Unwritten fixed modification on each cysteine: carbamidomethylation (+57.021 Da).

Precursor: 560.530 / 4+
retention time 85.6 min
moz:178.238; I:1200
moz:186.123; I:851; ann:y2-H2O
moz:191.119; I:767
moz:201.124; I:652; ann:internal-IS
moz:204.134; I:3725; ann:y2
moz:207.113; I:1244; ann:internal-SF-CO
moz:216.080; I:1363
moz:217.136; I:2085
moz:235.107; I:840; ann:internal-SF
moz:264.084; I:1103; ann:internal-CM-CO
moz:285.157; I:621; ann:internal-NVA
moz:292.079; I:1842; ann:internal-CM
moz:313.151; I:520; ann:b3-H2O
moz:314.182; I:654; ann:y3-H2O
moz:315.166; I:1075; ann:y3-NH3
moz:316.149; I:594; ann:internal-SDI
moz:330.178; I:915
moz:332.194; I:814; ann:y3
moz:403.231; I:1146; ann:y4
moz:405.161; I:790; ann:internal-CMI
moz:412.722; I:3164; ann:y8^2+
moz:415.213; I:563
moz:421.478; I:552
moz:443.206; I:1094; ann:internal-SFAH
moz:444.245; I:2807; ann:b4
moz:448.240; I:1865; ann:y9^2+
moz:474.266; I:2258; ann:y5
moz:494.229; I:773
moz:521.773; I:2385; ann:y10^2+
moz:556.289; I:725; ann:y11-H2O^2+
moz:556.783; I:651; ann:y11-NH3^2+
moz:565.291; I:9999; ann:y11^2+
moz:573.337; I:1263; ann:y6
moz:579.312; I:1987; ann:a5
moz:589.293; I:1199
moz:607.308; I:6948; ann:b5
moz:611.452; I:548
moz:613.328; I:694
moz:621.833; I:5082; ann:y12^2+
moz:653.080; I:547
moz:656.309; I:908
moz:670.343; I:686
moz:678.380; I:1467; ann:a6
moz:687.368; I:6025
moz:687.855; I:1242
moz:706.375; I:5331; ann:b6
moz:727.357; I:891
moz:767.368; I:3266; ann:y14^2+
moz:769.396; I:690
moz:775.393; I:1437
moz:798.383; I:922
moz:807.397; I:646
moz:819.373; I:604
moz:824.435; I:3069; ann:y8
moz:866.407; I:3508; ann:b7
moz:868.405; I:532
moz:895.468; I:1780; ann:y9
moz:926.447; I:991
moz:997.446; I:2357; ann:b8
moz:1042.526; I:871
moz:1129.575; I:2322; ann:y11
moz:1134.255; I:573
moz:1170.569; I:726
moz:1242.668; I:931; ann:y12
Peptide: KSDIYVCMISFAHNVAAQGK (confidence 99%)
Formula: C98H155N27O29S2; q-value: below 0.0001; Organism: Mus musculus

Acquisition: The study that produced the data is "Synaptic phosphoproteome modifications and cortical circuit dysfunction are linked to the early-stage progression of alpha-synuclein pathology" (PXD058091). Sample species: Mus musculus. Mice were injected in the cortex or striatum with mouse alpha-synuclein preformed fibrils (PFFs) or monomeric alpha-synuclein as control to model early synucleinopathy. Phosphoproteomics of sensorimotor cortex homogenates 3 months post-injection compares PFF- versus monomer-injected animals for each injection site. Conditions of this sample: strain: C57; material: sensorimotor cortex homogenate; treatment: alpha-synuclein preformed fibrils; time: 3 months post-injection; extract: phosphopeptide enrichment (PolyMAC). The sample was digested using trypsin. The peptide ions were fragmented by HCD; the mass spectrometer was Orbitrap Fusion Lumos.